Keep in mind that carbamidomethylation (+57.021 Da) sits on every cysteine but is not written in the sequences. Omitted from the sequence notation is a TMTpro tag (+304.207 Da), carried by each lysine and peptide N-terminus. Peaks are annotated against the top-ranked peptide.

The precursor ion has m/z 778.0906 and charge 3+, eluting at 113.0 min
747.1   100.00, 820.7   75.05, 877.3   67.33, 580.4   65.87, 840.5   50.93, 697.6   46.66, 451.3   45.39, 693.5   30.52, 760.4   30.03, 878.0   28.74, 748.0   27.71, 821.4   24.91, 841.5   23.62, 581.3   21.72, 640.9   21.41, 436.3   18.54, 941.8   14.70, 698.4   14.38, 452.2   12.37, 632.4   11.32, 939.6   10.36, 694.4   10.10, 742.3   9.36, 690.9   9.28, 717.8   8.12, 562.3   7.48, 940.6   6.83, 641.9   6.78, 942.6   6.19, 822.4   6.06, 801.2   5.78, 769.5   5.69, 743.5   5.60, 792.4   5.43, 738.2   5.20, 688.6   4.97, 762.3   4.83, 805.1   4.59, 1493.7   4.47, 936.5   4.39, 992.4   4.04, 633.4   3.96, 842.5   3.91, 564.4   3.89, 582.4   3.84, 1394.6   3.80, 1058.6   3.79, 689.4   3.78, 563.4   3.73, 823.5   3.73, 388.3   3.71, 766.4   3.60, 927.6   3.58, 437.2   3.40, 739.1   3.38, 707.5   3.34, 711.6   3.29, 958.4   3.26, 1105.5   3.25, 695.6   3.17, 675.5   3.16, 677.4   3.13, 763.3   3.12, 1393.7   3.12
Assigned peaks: 451.3 (y1), 580.4 (y2), 693.5 (y3), 840.5 (y4), 939.6 (y5), 742.3 (y11 2+), 436.3 (b1), 632.4 (b3), 792.4 (b4), 936.5 (b6), 640.9 (b10 2+), 1393.7 (b11), 697.6 (b11 2+), 747.1 (b12 2+), 820.7 (b13 2+), 877.3 (b14 2+), 941.8 (b15 2+), 675.5 (y3-H2O), 821.4 (a5), 437.2 (b1 isotope), 452.2 (y1 isotope), 581.3 (y2 isotope), 633.4 (b3 isotope), 694.4 (y3 isotope), 841.5 (y4 isotope), 940.6 (y5 isotope)
Plausible peptides:
1. MPVCGSTGDALVFIEK [99%]
Elemental formula: C91[13C]14H172N20[15N]4O30S2 | Calculated monoisotopic mass: 2331.2464 Da | Explained intensity: 73% | Bond coverage: 11 of 15 | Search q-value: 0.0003 | Protein: Reelin (Reln, P58751) | Taxon: Rattus norvegicus | Observed mass: 2331.250 Da

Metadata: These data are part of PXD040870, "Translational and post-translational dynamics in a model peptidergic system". Species sampled: Rattus norvegicus. Experimental condition: strain: Sprague Dawley; material: supraoptic nucleus (neuronal cell bodies); group: treatments mixed within TMT plex: control and 48 h water deprivation; fraction: 12. enzyme=trypsin. These are CID spectra acquired on Orbitrap Fusion Lumos. Fragments were measured at unit resolution, so match them within 0.5 m/z.